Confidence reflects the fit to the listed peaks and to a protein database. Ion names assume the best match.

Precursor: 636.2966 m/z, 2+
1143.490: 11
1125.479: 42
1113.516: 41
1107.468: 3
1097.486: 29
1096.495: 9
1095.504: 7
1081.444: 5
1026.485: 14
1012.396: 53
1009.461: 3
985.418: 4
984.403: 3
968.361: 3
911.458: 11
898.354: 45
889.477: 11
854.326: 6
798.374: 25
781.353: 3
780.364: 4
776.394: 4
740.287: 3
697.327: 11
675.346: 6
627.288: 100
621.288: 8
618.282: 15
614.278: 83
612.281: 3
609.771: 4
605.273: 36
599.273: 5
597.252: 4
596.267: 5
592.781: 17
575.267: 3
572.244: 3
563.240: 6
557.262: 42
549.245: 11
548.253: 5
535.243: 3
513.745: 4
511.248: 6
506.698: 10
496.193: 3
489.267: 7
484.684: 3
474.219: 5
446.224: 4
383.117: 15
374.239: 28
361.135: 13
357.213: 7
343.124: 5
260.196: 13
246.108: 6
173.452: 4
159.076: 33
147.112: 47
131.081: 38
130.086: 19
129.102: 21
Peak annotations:
147.112: y1 +K
260.196: y2 +L
374.239: y3 +N
489.267: y4 +D
675.346: y5 +W
776.394: y6 +T
889.477: y7 +L
1026.485: y8 +D[Cation:Na]
513.745: y8++
1113.516: y9 +S
557.262: y9++
592.781: y10++ +A
159.076: b2 +SA
246.108: b3 +S
383.117: b4 +D[Cation:Na]
597.252: b6 +LT
898.354: b8 +WD
1012.396: b9 +N
1125.479: b10 +L
129.102: y1-H2O
130.086: y1-NH3
357.213: y3-NH3
1009.461: y8-NH3
1095.504: y9-H2O
1096.495: y9-NH3
548.253: y9-H2O++
1107.468: b10-H2O
131.081: a2
984.403: a9
1097.486: a10
627.288: precursor-H2O++
Leading candidate: SASDLTWDNLK plus a sodium ion in place of a proton (+21.982 Da), site not determined (very likely)
Protein: Serotransferrin (TF, P02787)
Location: 454-464
Taxon: Homo sapiens

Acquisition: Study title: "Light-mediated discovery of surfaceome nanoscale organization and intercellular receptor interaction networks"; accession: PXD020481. Development of LUX-MS, a light-triggered singlet oxygen generator proximity-labelling method for mapping cell surface protein interactions. These runs are the in vitro calibration experiment: SOG-coupled human transferrin was illuminated or kept in the dark, with or without biocytin-hydrazide, to find the light-induced amino acid modifications and their capture by hydrazide. Protease used: trypsin. Peptides were fragmented with HCD.